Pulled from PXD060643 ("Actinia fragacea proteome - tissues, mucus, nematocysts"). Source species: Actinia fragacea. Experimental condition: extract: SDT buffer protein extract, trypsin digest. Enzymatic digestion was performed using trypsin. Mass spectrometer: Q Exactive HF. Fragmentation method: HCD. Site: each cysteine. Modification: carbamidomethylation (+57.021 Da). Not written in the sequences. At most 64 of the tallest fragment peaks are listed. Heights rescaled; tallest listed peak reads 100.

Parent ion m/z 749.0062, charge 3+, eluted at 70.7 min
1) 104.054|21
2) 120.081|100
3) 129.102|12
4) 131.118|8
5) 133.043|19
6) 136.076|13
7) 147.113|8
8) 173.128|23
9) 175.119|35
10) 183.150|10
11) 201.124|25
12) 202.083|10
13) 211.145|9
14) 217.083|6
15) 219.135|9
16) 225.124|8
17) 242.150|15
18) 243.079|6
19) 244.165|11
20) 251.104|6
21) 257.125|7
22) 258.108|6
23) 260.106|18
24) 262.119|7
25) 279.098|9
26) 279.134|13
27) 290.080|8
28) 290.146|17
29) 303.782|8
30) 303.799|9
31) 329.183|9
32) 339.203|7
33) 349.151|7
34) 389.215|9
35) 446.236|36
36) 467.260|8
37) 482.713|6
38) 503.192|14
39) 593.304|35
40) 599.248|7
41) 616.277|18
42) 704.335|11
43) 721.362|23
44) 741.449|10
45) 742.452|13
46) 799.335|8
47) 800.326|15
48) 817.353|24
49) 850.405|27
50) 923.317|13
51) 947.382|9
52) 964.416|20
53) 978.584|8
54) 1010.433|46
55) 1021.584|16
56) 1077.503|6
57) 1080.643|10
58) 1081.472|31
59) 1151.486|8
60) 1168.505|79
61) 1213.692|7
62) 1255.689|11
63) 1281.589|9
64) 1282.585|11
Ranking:
1. MQENISNFLSACEQFGVDR, firm
PTMs: only the fixed ones
Calculated monoisotopic mass: 2243.9940 Da
Mass error: +1.3 ppm
Explained intensity: 72%
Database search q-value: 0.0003
Source protein: Myophilin-like isoform X1 (LOC116302598, A0A6P8IMJ4)
Precursor neutral mass: 2243.997 Da
Specificity: one end was not made by the enzyme
Residues the ladder does not order: M1-Q2, E3-N4, S6-N7
Ions assigned: 175.119 -> y1, 290.146 -> y2, 389.215 -> y3, 446.236 -> y4, 593.304 -> y5, 721.362 -> y6, 850.405 -> y7, 1010.433 -> y8, 1081.472 -> y9, 1168.505 -> y10, 1281.589 -> y11, 260.106 -> b2, 503.192 -> b4, 616.277 -> b5, 817.353 -> b7, 964.416 -> b8, 1077.503 -> b9, 704.335 -> y6-NH3, 1151.486 -> y10-NH3, 243.079 -> b2-NH3, 599.248 -> b5-NH3, 799.335 -> b7-H2O, 800.326 -> b7-NH3, 173.128 -> internal-IS-CO, 201.124 -> internal-IS, 202.083 -> internal-SN, 258.108 -> internal-QE, 262.119 -> internal-NF, 290.080 -> internal-CE, 349.151 -> internal-SNF, 104.054 -> immonium M, 120.081 -> immonium F, 133.043 -> immonium C(cam), 1282.585 -> y11 13C